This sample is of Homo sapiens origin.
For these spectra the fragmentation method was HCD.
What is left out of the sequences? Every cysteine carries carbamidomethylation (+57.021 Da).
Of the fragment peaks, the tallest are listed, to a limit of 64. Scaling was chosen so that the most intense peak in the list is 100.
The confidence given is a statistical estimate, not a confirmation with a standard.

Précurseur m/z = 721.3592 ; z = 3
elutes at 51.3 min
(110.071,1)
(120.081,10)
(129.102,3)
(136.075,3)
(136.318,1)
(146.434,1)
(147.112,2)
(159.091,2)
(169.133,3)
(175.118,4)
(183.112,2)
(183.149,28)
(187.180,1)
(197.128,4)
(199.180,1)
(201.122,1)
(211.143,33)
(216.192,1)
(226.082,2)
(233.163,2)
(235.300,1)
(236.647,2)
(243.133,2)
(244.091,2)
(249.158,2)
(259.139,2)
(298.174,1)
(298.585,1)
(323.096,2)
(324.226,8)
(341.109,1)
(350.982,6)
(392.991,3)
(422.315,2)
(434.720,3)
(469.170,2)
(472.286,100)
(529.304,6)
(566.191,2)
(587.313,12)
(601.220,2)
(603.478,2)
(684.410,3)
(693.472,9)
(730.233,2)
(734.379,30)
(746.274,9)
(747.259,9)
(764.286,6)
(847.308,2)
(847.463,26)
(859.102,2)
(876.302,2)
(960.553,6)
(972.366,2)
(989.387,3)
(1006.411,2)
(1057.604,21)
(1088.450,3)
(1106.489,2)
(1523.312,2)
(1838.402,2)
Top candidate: ENNENYIEVPLIFDPVTR (confident, 99%)
Calculated monoisotopic mass: 2161.0691 Da; Precursor error: -6.2 ppm; Share of listed intensity explained: 84%; Protein match: Interleukin-1 receptor type 2 (IL1R2, P27930); Location: 300-317; Taxon: Homo sapiens; Precursor neutral mass: 2161.056 Da; Order taken from the database: E1-N2, N3-N5, I7-E8, P15-T17
What each peak is: 120.081 immonium F; 136.075 immonium Y; 169.133 VP-CO internal; 175.118 y1; 183.112 VT-H2O internal; 183.149 PL-CO internal; 197.128 VP internal; 201.122 VT internal; 211.143 PL internal; 226.082 b2-H2O; 236.647 y4(2+); 243.133 IE internal; 244.091 b2; 259.139 y2-NH3; 298.174 PVT internal; 324.226 PLI internal; 341.109 b3-NH3; 469.170 b4-H2O; 472.286 y4; 529.304 y9(2+); 587.313 y5; 601.220 b5; 734.379 y6; 746.274 b6-H2O; 747.259 b6-NH3; 764.286 b6; 847.463 y7; 960.553 y8; 989.387 b8-NH3; 1006.411 b8; 1057.604 y9; 1088.450 b9-NH3